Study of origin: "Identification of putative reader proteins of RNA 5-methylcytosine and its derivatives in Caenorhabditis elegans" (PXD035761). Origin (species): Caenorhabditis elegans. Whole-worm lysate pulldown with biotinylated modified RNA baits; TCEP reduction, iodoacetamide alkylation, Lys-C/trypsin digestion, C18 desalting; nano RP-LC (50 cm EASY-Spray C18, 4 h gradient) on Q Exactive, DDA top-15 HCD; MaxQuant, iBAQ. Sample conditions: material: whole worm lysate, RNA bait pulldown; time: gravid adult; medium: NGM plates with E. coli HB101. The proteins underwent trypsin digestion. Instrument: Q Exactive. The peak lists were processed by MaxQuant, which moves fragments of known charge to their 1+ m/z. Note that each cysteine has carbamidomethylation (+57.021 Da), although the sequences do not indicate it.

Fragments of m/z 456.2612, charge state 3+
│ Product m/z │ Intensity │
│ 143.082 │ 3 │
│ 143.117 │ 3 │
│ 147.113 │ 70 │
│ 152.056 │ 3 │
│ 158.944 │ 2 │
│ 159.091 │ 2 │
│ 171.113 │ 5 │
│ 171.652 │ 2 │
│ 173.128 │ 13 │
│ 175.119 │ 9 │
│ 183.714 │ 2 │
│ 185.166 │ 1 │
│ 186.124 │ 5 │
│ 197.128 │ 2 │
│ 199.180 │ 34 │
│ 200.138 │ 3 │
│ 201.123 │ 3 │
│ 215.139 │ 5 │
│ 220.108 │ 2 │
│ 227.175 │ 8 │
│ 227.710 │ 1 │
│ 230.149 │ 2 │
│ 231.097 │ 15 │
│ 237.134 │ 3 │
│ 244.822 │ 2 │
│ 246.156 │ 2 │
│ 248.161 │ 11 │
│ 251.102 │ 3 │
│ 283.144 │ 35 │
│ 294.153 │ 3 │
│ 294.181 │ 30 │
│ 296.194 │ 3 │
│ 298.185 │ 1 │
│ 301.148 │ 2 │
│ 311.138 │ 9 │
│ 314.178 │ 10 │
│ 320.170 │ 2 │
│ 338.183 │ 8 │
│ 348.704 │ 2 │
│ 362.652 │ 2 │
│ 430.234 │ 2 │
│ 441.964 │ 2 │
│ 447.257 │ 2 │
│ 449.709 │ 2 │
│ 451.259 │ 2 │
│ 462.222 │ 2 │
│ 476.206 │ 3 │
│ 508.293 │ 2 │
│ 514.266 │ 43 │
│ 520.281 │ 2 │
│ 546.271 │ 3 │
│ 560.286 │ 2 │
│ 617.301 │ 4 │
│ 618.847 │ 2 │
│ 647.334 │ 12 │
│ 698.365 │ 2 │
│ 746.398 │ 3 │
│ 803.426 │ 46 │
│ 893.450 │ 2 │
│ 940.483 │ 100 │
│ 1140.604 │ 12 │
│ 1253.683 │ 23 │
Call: ILTVHGVAEQATK [0.99]
Modified residues: none
Formula: C60H103N17O19
Theoretical neutral mass: 1365.7616 Da
Mass error: +0.1 ppm
Share of listed intensity explained: 63%
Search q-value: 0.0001
Species: Caenorhabditis elegans
Neutral mass: 1365.762 Da
Fragment assignments: int VA-CO (143.117) | y1 (147.113) | int VA (171.113) | int TV-CO (173.128) | int LT-H2O (197.128) | a2 (199.180) | int TV (201.123) | int LT (215.139) | b2 (227.175) | y2-H2O (230.149) | int VH (237.134) | y2 (248.161) | int QAT (301.148) | int TVH-H2O (320.170) | int TVH (338.183) | y4-NH3 (430.234) | y4 (447.257) | y10++ (520.281) | y6 (647.334) | y7 (746.398) | y8 (803.426) | y9 (940.483) | y11 (1140.604) | y12 (1253.683)